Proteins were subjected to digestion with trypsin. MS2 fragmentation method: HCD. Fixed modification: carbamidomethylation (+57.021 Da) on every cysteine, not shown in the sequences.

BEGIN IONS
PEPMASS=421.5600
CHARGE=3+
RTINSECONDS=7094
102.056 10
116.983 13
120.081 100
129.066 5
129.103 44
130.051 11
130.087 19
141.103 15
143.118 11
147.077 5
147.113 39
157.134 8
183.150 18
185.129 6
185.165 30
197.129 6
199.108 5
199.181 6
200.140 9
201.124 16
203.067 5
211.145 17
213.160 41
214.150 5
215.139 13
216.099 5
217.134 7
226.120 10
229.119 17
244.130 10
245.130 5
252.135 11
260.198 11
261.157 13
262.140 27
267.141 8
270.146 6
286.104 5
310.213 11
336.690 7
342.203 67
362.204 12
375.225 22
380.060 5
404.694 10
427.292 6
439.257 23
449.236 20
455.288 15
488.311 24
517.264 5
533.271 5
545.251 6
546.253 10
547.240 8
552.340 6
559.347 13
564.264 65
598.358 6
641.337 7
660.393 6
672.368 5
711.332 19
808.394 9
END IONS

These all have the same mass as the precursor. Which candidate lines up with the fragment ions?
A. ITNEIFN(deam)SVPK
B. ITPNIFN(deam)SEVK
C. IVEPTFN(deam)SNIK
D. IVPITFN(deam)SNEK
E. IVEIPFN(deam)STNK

E, peptide IVEIPFN(deam)STNK.

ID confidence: firm, 98%
Annotation:
y1: 147.113
y2: 261.157
y3: 362.204
y4: 449.236
y5: 564.264
y6: 711.332
y7++: 404.694
b2: 213.160
b3: 342.203
b4: 455.288
b5: 552.340
y1-H2O: 129.103
y1-NH3: 130.087
y2-NH3: 244.130
y5-H2O: 546.253
y5-NH3: 547.240
a2: 185.165
a4: 427.292
internal IP-CO: 183.150
internal VE-CO: 201.124
internal N(deam)S: 203.067
internal IP: 211.145
internal TN: 216.099
internal PF-CO: 217.134
internal VE: 229.119
internal PF: 245.130
internal VEIP: 439.257
immonium E: 102.056
immonium F: 120.081